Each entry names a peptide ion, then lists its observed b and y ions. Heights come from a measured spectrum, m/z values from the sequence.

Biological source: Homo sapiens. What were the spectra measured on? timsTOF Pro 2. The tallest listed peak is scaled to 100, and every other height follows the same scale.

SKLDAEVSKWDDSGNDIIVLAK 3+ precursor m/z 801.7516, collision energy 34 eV
1) 987.4762	100 = b18++
2) 329.2183	98 = b3
3) 630.3275	96 = y12++
4) 944.9862	84 = y17++
5) 980.5048	84 = y18++
6) 1094.5602	76 = y20++
7) 444.2453	75 = b4
8) 874.3921	72 = b16++
9) 880.4649	65 = y16++
10) 572.8035	64 = b10++
11) 743.3934	62 = b7
12) 1038.0182	60 = y19++
13) 1093.5524	54 = b20++
14) 630.3170	53 = b11++
15) 543.3865	46 = y5
16) 830.9307	46 = y15++
17) 885.5404	45 = y8
18) 572.8140	41 = y11++
19) 1144.6208	40 = y11
20) 644.3250	39 = b6
21) 958.5204	38 = b9
22) 723.3672	36 = y13++
23) 830.4254	36 = b8
24) 1129.0709	36 = b21++
25) 331.2340	35 = y3
26) 731.3464	33 = b13++
27) 687.8304	31 = b12++
28) 1029.5939	31 = y10
29) 430.3024	29 = y4
30) 1259.6478	29 = y12
31) 787.4147	26 = y14++
32) 1445.7271	26 = y13
33) 515.2824	14 = b5
34) 771.4975	14 = y7
35) 656.4705	13 = y6
36) 930.9341	13 = b17++

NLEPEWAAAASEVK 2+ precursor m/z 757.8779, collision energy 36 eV
1) 357.1768	100 = b3
2) 675.3672	95 = y7
3) 1158.5790	87 = y11
4) 533.2930	31 = y5
5) 746.4043	30 = y8
6) 1269.5746	30 = b12
7) 932.4836	26 = y9
8) 1287.6216	20 = y12
9) 462.2558	18 = y4
10) 228.1343	15 = b2
11) 583.2722	15 = b5
12) 604.3301	6 = y6
13) 769.3515	6 = b6
14) 1061.5262	6 = y10
15) 246.1812	6 = y2
16) 840.3887	6 = b7

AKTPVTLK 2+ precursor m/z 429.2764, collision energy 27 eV
1) 557.3657	100 = y5
2) 658.4134	59 = y6
3) 361.2445	41 = y3
4) 460.3130	24 = y4
5) 260.1969	17 = y2
6) 301.1870	10 = b3
7) 200.1394	9 = b2
8) 711.4399	7 = b7
9) 497.3082	7 = b5
10) 786.5084	6 = y7

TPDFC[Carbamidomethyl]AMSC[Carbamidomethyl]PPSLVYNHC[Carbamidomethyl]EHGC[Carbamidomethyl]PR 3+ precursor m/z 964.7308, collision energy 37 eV
1) 621.2337	100 = b5
2) 1216.4948	93 = y20++
3) 911.9092	83 = y15++
4) 915.3560	80 = y7
5) 583.7325	78 = y9++
6) 910.3433	68 = b8
7) 1133.9548	68 = b19++
8) 823.3113	67 = b7
9) 461.2031	63 = b4
10) 692.2708	57 = b6
11) 626.2827	48 = y5
12) 1035.4406	38 = y17++
13) 1070.3740	38 = b9
14) 489.2238	37 = y4
15) 1100.9608	37 = y18++
16) 665.2642	35 = y10++
17) 1347.5424	35 = y22++
18) 1329.5211	18 = y10
19) 991.9246	17 = y16++

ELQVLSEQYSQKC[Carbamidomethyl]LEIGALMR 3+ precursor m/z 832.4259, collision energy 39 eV
1) 956.9664	100 = y16++
2) 1063.0426	89 = y18++
3) 371.1925	77 = b3
4) 848.9291	54 = y14++
5) 1127.0719	54 = y19++
6) 1183.6140	54 = y20++
7) 470.2609	52 = b4
8) 913.4504	52 = y15++
9) 1013.5084	51 = y17++
10) 670.3770	49 = b6
11) 595.8228	45 = y10++
12) 660.3862	42 = y6
13) 799.4196	42 = b7
14) 419.2435	32 = y3
15) 490.2806	32 = y4
16) 853.9246	32 = b14++
17) 902.5128	32 = y8
18) 789.4287	31 = y7
19) 1433.7271	30 = b12
20) 547.3021	29 = y5
21) 1318.6970	29 = y11
22) 784.8998	26 = y13++
23) 1062.5435	12 = y9
24) 1190.6384	12 = y10
25) 1405.7290	12 = y12
26) 1568.7924	12 = y13

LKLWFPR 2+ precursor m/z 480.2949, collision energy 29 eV
1) 605.3195	100 = y4
2) 718.4035	55 = y5
3) 419.2401	35 = y3
4) 242.1863	32 = b2
5) 355.2704	21 = b3
6) 846.4985	20 = y6
7) 272.1717	18 = y2

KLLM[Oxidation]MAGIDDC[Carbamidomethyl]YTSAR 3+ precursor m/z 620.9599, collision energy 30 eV
1) 1264.5735	100 = b11
2) 434.2358	71 = y4
3) 597.2991	51 = y5
4) 757.3298	42 = y6
5) 761.4048	40 = b7
6) 381.2061	25 = b7++

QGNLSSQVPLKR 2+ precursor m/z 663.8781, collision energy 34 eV
1) 827.5098	100 = y7
2) 740.4777	40 = y6
3) 612.4191	34 = y5
4) 303.2139	28 = y2
5) 413.2143	28 = b4
6) 1141.6688	27 = y10
7) 416.2980	27 = y3
8) 513.3508	26 = y4
9) 914.5418	25 = y8
10) 1027.6259	24 = y9
11) 300.1302	21 = b3
12) 1024.5422	15 = b10
13) 814.4053	6 = b8
14) 500.2463	5 = b5

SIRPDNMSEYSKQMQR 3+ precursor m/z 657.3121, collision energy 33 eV
1) 690.3716	100 = y5
2) 451.2134	88 = b8++
3) 562.2766	85 = y4
4) 683.3471	70 = b6
5) 1030.4623	46 = b9
6) 389.2054	44 = y6++
7) 644.2947	41 = y10++
8) 768.8592	41 = b13++
9) 407.6974	40 = b7++
10) 777.4036	40 = y6
11) 807.3560	40 = y13++
12) 901.4196	39 = b8
13) 357.2245	38 = b3
14) 704.8299	36 = b12++
15) 470.7371	33 = y7++
16) 569.3042	32 = b5
17) 1156.5415	21 = y9
18) 578.7744	18 = y9++
19) 1287.5820	18 = y10
20) 303.1775	17 = y2
21) 940.4669	13 = y7
22) 345.6894	9 = y5++
23) 814.3876	9 = b7
24) 834.3795	9 = b14++
25) 1193.5255	9 = b10
26) 1280.5576	9 = b11
27) 1069.5095	8 = y8

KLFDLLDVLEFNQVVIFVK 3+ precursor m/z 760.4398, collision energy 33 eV
1) 944.5452	100 = b8
2) 393.2496	65 = y3
3) 423.2420	63 = b7++
4) 504.2816	52 = b4
5) 605.4021	51 = y5
6) 1186.6718	51 = b10
7) 472.7762	49 = b8++
8) 946.5720	46 = y8
9) 506.3337	40 = y4
10) 832.5291	40 = y7
11) 724.3952	39 = b12++
12) 704.4705	38 = y6
13) 593.8395	36 = b10++
14) 1093.6405	32 = y9
15) 547.3239	32 = y9++
16) 788.4245	31 = b13++
17) 1222.6830	31 = y10
18) 389.2547	28 = b3
19) 668.3872	28 = y11++
20) 246.1812	23 = y2
21) 1333.7402	23 = b11
22) 1057.6292	23 = b9
23) 529.3182	21 = b9++
24) 617.3657	15 = b5
25) 667.3737	15 = b11++
26) 845.4767	15 = b7
27) 1335.7671	14 = y11
28) 473.7896	8 = y8++
29) 730.4498	8 = b6
30) 837.9587	7 = b14++

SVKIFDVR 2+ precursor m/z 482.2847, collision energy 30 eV
1) 274.1874	100 = y2
2) 777.4617	53 = y6
3) 649.3668	44 = y5
4) 536.2827	34 = y4
5) 690.3821	27 = b6
6) 315.2027	18 = b3
7) 575.3552	15 = b5
8) 389.2143	15 = y3
9) 428.2867	8 = b4

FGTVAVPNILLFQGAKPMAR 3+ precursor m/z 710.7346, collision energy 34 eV
1) 778.4425	100 = y14++
2) 429.7343	77 = y8++
3) 858.4614	65 = y8
4) 474.2493	58 = y4
5) 205.0972	36 = b2
6) 730.4028	34 = y7
7) 306.1448	29 = b3
8) 827.9767	29 = y15++
9) 1458.8250	28 = y13
10) 405.2133	27 = b4
11) 503.2686	27 = y9++
12) 672.8947	27 = y12++
13) 673.3814	25 = y6
14) 828.9772	24 = b16++
15) 1118.6139	23 = y10
16) 1005.5298	18 = y9
17) 1231.6980	16 = y11
18) 1555.8777	15 = y14
19) 863.4952	14 = y16++
20) 559.8106	13 = y10++
21) 575.3188	13 = b6
22) 602.3443	13 = y5
23) 729.9161	13 = y13++
24) 963.5533	8 = y18++
25) 992.0640	8 = y19++
26) 476.2504	8 = b5
27) 301.6758	7 = y5++
28) 1344.7820	7 = y12

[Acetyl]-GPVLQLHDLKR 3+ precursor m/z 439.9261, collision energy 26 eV
1) 511.8089	100 = y8++
2) 668.3839	55 = y5
3) 334.6956	53 = y5++
4) 531.3250	42 = y4
5) 781.4679	25 = y6
6) 303.2139	23 = y2
7) 561.3431	14 = y9++
8) 416.2980	10 = y3

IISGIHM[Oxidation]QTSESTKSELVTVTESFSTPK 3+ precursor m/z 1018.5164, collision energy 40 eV
1) 997.5135	100 = b9
2) 768.4073	70 = b7
3) 1030.0225	50 = b19++
4) 598.3139	48 = y11++
5) 1195.6205	47 = y11
6) 1096.5521	46 = y10
7) 345.2133	32 = y3
8) 484.3130	29 = b5
9) 1401.6678	28 = b13
10) 896.4658	27 = b8
11) 979.4986	26 = b18++
12) 1342.1602	24 = y24++